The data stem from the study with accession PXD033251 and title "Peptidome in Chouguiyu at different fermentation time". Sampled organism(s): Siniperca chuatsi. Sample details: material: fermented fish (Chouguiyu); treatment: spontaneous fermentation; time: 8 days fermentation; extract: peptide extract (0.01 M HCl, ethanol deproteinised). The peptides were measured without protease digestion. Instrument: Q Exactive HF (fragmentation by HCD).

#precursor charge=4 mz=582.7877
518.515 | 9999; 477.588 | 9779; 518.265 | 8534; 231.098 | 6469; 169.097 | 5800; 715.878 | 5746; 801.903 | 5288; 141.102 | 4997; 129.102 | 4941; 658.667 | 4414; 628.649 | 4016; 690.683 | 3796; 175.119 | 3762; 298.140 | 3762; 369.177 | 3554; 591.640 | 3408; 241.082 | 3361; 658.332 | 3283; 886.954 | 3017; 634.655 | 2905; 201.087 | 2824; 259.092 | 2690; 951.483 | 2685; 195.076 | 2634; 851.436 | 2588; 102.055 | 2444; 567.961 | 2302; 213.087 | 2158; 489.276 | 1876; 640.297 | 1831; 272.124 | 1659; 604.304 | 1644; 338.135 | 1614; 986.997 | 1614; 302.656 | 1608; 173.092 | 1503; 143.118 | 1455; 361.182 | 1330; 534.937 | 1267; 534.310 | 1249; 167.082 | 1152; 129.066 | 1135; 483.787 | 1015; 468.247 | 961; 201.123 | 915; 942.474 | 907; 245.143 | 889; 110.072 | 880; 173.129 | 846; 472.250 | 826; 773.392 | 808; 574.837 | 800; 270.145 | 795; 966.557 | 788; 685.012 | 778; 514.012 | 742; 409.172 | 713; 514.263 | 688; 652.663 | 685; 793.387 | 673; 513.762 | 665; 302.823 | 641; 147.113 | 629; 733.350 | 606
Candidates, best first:
1. EEPAEAVGDWRKNIEDKADR (99%)
Modified residues: none
Chemical formula: C98H154N30O36
Mass error: +3.2 ppm
Explained intensity: 80%
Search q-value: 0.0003
Stretches of unproven order: W10-I14, A18-D19
Annotation:
518.515 | 9999 <y18(4+)+i>; 477.588 | 9779 <y11(3+)>; 518.265 | 8534 <y18(4+)>; 231.098 | 6469 <a2>; 169.097 | 5800 <int. PA>; 715.878 | 5746 <y11(2+)>; 801.903 | 5288 <y13(2+)>; 141.102 | 4997 <int. PA-CO>; 129.102 | 4941 <?>; 658.667 | 4414 <y17(3+)+i>; 628.649 | 4016 <?>; 690.683 | 3796 <y18(3+)>; 175.119 | 3762 <y1>; 298.140 | 3762 <int. EPA>; 369.177 | 3554 <int. PAEA>; 591.640 | 3408 <y15(3+)>; 241.082 | 3361 <b2-H2O>; 658.332 | 3283 <y17(3+)>; 886.954 | 3017 <y15(2+)>; 634.655 | 2905 <y16(3+)>; 201.087 | 2824 <int. AE>; 259.092 | 2690 <b2>; 951.483 | 2685 <y16(2+)>; 195.076 | 2634 <?>; 851.436 | 2588 <y14(2+)>; 102.055 | 2444 <a1>; 567.961 | 2302 <y14(3+)>; 213.087 | 2158 <?>; 489.276 | 1876 <y4>; 640.297 | 1831 <?>; 272.124 | 1659 <int. AEA>; 604.304 | 1644 <y5>; 338.135 | 1614 <b3-H2O>; 986.997 | 1614 <y17(2+)>; 302.656 | 1608 <y5(2+)>; 173.092 | 1503 <int. AE-CO>; 143.118 | 1455 <?>; 361.182 | 1330 <y3>; 534.937 | 1267 <y13(3+)>; 534.310 | 1249 <?>; 167.082 | 1152 <?>; 129.066 | 1135 <?>; 483.787 | 1015 <?>; 468.247 | 961 <int. PAEAV>; 201.123 | 915 <?>; 942.474 | 907 <?>; 245.143 | 889 <y4(2+)>; 110.072 | 880 <?>; 173.129 | 846 <?>; 472.250 | 826 <y4-NH3>; 773.392 | 808 <y12(2+)>; 574.837 | 800 <?>; 270.145 | 795 <?>; 966.557 | 788 <?>; 685.012 | 778 <?>; 514.012 | 742 <?>; 409.172 | 713 <b4-H2O>; 514.263 | 688 <?>; 652.663 | 685 <?>; 793.387 | 673 <y13-NH3(2+)>; 513.762 | 665 <?>; 302.823 | 641 <?>; 147.113 | 629 <?>; 733.350 | 606 <y6>